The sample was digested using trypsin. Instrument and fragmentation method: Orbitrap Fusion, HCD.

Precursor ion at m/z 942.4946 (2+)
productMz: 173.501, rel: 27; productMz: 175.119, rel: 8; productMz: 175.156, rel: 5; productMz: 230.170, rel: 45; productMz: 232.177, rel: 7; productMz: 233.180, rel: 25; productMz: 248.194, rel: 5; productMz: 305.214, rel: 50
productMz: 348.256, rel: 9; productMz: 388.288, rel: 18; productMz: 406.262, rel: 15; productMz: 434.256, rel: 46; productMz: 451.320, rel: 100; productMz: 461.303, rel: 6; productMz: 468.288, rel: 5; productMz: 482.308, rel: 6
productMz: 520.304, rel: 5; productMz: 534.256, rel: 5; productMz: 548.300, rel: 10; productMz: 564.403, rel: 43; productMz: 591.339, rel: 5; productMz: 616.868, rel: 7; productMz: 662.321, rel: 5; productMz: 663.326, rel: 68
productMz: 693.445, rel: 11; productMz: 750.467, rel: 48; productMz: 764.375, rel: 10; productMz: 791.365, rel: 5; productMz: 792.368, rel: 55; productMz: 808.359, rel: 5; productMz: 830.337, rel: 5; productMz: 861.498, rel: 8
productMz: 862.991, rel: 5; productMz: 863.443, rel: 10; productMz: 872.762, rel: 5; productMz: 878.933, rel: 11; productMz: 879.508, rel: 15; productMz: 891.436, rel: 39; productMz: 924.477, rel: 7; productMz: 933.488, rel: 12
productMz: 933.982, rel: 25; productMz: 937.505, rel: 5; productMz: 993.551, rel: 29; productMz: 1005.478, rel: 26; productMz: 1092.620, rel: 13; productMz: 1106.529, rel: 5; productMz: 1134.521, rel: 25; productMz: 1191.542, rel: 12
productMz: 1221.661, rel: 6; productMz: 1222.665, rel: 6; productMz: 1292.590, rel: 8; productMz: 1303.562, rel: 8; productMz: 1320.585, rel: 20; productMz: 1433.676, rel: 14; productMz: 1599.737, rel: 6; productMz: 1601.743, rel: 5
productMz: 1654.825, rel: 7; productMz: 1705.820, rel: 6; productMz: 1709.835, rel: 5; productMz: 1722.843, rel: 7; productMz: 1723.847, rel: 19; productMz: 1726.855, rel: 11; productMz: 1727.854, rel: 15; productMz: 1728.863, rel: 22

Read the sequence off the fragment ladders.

The precursor sits at m/z 942.4946 with charge 2+, so the neutral mass is 1882.975 Da.

Series: y; read from: C-terminus; start: water plus a proton (19.018):
y1 451.320: +432.302 = K(+304.21)
y2 564.403: +113.083 = L/I
y3 693.445: +129.042 = E
y4 750.467: +57.022 = G
y5 879.508: +129.041 = E
y6 993.551: +114.043 = N
y7 1092.620: +99.069 = V
y8 1221.661: +129.041 = E
Delta mass, final y ion to intact peptide (MH+): 662.32 = residues not identified by this step

b series (read from the N-terminus; start 1.007, a proton):
b1 434.256: +433.249 = E with the terminal +304.21
b2 548.300: +114.044 = N
b3 663.326: +115.026 = D
b4 792.368: +129.042 = E
b5 891.436: +99.068 = V
b6 1005.478: +114.042 = N
b7 1134.521: +129.043 = E
b8 1191.542: +57.021 = G
b9 1320.585: +129.043 = E
b10 1433.676: +113.091 = L/I
Step from the final b ion to the whole peptide (MH+ - H2O): 432.30 = K(+304.21)

The matching peptide is [+304.2071]-ENDEVNEGELK[+304.2071]; 1882.977 Da is its calculated mass. The mass differences alone cannot distinguish L from I.

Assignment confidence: firm, 99%
Ion assignments: 305.214 (cleaved tag), 406.262 (a(1)), 434.256 (b(1)), 451.320 (y(1)), 520.304 (a(2)), 548.300 (b(2)), 564.403 (y(2)), 663.326 (b(3)), 693.445 (y(3)), 750.467 (y(4)), 764.375 (a(4)), 792.368 (b(4)), 861.498 (y(5)-18), 863.443 (a(5)), 879.508 (y(5)), 891.436 (b(5)), 933.488 (parent-18^2), 933.982 (parent-17^2), 993.551 (y(6)), 1005.478 (b(6)), 1092.620 (y(7)), 1106.529 (a(7)), 1134.521 (b(7)), 1191.542 (b(8)), 1221.661 (y(8)), 1222.665 (y(8) isotope), 1292.590 (a(9)), 1303.562 (b(9)-17), 1320.585 (b(9)), 1433.676 (b(10))